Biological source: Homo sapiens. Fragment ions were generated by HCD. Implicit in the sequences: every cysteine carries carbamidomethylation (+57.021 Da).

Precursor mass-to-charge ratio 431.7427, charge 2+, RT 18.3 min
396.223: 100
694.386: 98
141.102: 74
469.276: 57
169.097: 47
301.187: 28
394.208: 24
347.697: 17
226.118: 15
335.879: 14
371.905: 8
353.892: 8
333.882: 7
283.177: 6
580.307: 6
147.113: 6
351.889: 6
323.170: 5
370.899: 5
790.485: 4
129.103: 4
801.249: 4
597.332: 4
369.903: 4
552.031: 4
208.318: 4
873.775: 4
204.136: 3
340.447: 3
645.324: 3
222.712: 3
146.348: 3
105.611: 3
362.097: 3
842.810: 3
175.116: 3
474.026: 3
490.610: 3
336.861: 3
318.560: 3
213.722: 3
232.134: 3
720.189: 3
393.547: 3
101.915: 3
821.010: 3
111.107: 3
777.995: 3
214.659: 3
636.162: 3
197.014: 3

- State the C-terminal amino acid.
  K, lysine.

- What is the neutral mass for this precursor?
  861.471 Da, the result of (m/z minus 1.00728) times 2.

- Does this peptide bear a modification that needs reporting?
  Negative.

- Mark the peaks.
  y1 +K: 147.113
y2 +G: 204.136
y3 +P: 301.187
y5 +PA: 469.276
y6 +Q: 597.332
y7 +P: 694.386
y7++: 347.697
y8++ +P: 396.223
b2 +AP: 169.097
b4 +PQ: 394.208
y1-H2O: 129.103
y3-H2O: 283.177
y6-NH3: 580.307
a2: 141.102
internal PQ: 226.118
internal PPQ: 323.170

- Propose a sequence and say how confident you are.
    APPQPAPGK (confidence 0.99)

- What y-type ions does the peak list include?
  y1, y2, y3, y5, y6, y7 and y8.